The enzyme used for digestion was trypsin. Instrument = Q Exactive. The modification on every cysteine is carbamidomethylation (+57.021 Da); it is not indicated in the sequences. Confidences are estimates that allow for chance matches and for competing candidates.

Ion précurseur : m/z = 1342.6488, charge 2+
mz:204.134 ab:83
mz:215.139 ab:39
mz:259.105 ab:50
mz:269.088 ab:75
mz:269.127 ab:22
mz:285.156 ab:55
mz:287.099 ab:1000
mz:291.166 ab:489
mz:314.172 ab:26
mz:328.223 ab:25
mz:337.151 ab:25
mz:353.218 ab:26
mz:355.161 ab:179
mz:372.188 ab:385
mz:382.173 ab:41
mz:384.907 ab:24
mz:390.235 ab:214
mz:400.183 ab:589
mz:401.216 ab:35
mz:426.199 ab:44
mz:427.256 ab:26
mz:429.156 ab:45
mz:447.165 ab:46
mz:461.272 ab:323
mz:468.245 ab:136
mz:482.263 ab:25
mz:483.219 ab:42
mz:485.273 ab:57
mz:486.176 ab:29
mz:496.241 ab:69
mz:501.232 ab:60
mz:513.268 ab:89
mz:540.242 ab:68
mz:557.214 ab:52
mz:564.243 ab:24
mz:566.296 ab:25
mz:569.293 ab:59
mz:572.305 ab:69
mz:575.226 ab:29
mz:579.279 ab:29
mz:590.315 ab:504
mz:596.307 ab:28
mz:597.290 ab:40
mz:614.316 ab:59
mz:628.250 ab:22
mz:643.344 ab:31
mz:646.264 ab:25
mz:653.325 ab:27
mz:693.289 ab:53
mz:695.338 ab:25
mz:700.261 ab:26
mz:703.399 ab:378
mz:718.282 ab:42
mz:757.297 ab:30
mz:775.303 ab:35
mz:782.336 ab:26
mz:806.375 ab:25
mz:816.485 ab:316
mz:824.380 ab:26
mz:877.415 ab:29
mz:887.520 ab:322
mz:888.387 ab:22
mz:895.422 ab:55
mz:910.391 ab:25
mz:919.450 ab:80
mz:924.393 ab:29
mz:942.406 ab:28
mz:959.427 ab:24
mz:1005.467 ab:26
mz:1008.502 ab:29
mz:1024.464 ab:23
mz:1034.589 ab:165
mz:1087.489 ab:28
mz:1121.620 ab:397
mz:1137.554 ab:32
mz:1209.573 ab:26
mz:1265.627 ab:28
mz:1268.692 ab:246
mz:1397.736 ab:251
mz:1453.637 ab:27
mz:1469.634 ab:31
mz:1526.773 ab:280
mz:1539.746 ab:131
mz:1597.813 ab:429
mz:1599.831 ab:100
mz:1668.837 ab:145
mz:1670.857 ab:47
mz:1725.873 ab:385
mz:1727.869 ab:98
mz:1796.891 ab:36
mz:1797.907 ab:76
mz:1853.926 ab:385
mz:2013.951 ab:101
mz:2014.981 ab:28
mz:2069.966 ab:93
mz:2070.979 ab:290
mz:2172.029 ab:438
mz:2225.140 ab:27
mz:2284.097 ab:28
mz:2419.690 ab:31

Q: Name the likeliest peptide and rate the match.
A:
  DGNIITGCGAGAAEEFSFALIEAVSGK	0.99

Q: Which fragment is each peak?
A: y2 (204.134), int IT (215.139), a3 (259.105), b3-H2O (269.088), int GNI (285.156), b3 (287.099), y3 (291.166), int IEA (314.172), int IIT (328.223), a4 (372.188), b4-H2O (382.173), y4 (390.235), b4 (400.183), int ALIE (427.256), y5 (461.272), a5 (485.273), b5-NH3 (496.241), b5 (513.268), y6-H2O (572.305), y6 (590.315), b6-H2O (596.307), b6-NH3 (597.290), b6 (614.316), b7-H2O (653.325), y7 (703.399), y8 (816.485), y9 (887.520), b9 (888.387), b10-NH3 (942.406), b10 (959.427), y10 (1034.589), b12 (1087.489), y11 (1121.620), y12 (1268.692), y13 (1397.736), y14 (1526.773), y15 (1597.813), y16 (1668.837), y17 (1725.873), y19 (1853.926), y20 (2013.951), y21 (2070.979), y22 (2172.029)